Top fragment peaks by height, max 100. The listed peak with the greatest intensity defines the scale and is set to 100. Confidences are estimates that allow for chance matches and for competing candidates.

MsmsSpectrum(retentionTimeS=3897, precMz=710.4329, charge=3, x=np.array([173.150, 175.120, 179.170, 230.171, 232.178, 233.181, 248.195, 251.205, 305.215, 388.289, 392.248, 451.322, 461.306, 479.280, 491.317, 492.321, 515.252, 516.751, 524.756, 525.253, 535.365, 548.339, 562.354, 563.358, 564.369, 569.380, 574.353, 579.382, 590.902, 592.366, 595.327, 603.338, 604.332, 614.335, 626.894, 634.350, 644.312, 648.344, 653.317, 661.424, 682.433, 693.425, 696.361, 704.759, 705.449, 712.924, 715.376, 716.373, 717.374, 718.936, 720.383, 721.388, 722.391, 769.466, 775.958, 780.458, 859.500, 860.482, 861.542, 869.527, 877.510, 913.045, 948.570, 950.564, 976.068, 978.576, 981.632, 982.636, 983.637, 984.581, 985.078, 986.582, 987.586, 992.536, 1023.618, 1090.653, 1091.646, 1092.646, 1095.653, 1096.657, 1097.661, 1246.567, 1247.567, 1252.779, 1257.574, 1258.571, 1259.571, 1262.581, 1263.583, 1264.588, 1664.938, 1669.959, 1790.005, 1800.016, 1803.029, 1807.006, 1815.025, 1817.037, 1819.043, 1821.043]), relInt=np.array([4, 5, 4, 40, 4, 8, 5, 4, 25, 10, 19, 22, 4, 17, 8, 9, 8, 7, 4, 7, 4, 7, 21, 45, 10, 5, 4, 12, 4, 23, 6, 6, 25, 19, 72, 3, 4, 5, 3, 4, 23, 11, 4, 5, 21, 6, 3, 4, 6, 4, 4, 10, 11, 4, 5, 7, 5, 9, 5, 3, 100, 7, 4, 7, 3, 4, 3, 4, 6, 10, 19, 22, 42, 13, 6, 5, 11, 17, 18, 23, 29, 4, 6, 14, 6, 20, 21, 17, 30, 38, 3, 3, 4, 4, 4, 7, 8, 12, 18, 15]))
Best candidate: [TMTpro]-SSIIK[TMTpro]DPSNQK[TMTpro] (99%)
Modifications: a TMTpro tag on the N-terminus, a TMTpro tag on K5 and a TMTpro tag on K11 | Formula: C75[13C]21H164N18[15N]6O28 | Calculated monoisotopic mass: 2128.2674 Da | Precursor error: +4.5 ppm | Matched intensity: 36% | Backbone bonds with an ion: 10 of 10 | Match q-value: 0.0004 | From protein: Inactive phospholipase C-like protein 1 (Plcl1, Q3USB7) | Residues: 77-87 | Observed mass: 2128.277 Da | Residues whose order the peaks leave open: none
Annotated peaks:
mz,ion
305.215,intact tag
392.248,b1
451.322,y1
479.280,b2
562.354,y2-NH3
564.369,a3
569.380,b5++
574.353,b3-H2O
579.382,y2
592.366,b3
626.894,b6++
661.424,IK[TMTpro]D internal
693.425,y3
704.759,precursor-NH3+++
705.449,b4
712.924,y7++
718.936,b8++
769.466,y8++
775.958,b9++
780.458,y4
859.500,y5-H2O
860.482,y5-NH3
869.527,y10++
877.510,y5
992.536,y6
1252.779,b6

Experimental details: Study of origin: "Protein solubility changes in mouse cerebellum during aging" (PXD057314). The biological source of the sample is Mus musculus. The sample: run type: fraction series; material: cerebellum; fraction: 20. Proteins were cut into peptides with trypsin. The measurements used Orbitrap Exploris 480 as the mass spectrometer and HCD for fragmentation.